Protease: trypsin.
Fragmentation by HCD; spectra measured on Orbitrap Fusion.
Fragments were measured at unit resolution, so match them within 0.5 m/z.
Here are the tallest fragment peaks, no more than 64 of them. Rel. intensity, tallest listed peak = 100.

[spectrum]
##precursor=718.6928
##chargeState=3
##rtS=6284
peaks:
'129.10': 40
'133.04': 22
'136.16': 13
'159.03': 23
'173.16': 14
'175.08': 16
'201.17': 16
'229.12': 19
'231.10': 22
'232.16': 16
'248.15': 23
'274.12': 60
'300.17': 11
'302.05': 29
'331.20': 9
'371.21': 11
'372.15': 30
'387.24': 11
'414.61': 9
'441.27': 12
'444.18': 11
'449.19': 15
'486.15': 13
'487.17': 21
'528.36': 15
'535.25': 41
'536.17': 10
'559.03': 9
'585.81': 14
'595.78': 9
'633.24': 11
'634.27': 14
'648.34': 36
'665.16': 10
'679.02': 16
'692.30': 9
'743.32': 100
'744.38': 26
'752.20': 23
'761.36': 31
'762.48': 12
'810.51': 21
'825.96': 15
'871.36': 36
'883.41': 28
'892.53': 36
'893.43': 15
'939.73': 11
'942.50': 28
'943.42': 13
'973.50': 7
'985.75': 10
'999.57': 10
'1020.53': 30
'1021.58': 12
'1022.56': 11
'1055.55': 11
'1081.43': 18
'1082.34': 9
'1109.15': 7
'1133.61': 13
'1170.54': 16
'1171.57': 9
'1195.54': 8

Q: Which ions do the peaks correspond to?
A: 159.03 immonium W | 175.08 y1+ | 248.15 a2+ | 274.12 y2+ | 371.21 b3-H2O+ or y3-H2O+ | 486.15 b4-H2O+ | 487.17 b4-NH3+ | 528.36 y9++ | 585.81 y10++ | 633.24 b5-H2O+ or b10-H2O++ | 634.27 b5-NH3+ | 679.02 y11++ | 743.32 y6+ | 744.38 y6+ isotope | 752.20 y12++ | 810.51 b13-H2O++ | 825.96 y13++ | 871.36 y7+ | 883.41 y14++ or b14++ | 942.50 y8+ | 943.42 y8+ isotope | 1055.55 y9+ | 1081.43 b8-H2O+ | 1082.34 b8-H2O+ isotope | 1170.54 y10+ | 1171.57 y10+ isotope | 1195.54 b9-NH3+

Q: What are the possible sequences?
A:
1. QFLDFFWDIAKPEQDVR	0.99

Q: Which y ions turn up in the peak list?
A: y1, y2, y6, y7, y8, y9, y10, y11, y12 and y13.